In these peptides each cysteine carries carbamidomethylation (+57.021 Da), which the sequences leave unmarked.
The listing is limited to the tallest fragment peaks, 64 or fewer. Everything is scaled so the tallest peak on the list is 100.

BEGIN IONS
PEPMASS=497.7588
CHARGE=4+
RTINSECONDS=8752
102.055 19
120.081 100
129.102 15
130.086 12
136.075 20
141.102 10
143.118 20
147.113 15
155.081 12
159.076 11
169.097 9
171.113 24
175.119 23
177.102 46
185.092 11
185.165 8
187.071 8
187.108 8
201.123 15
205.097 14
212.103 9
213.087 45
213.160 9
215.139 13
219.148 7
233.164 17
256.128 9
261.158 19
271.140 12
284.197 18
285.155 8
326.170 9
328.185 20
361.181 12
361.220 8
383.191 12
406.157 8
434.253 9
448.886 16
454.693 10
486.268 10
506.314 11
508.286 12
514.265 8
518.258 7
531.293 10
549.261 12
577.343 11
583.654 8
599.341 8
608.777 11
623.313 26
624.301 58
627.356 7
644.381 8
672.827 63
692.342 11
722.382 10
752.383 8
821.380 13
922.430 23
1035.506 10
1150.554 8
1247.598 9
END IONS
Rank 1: LFVGNLPPDITEEEMRK
Match confidence: very high, 99%
Modifications: none; Elemental formula: C88H142N22O28S; Calculated monoisotopic mass: 1987.0085 Da; Precursor mass error: -1.2 ppm; Share of listed intensity explained: 54%; Cleavages seen: 11 of 16; Protein's organism: Homo sapiens; Stretches of unproven order: L1-F2, V3-N5, M15-R16
Assignments: 102.055 [imm. E]; 120.081 [imm. F]; 129.102 [y1-H2O+]; 130.086 [y1-NH3+]; 147.113 [y1+]; 185.092 [internal PD-CO]; 213.087 [internal PD]; 215.139 [internal IT]; 233.164 [a2+]; 261.158 [b2+]; 271.140 [internal VGN]; 285.155 [internal GNL]; 326.170 [internal PDI]; 434.253 [y3+]; 448.886 [y11+++]; 514.265 [b5-NH3+]; 518.258 [y8++]; 531.293 [b5+]; 624.301 [y10++]; 627.356 [b6-NH3+]; 644.381 [b6+]; 672.827 [y11++]; 692.342 [y5+]; 821.380 [y6+]; 922.430 [y7+]; 1035.506 [y8+]; 1150.554 [y9+]; 1247.598 [y10+]

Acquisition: In terms of species, the sample is from Homo sapiens. The sample: material: colorectal tissue, microdissected cells (FFPE); clinical group: adenoma. Protease used: trypsin. The technique used to fragment the peptides was HCD.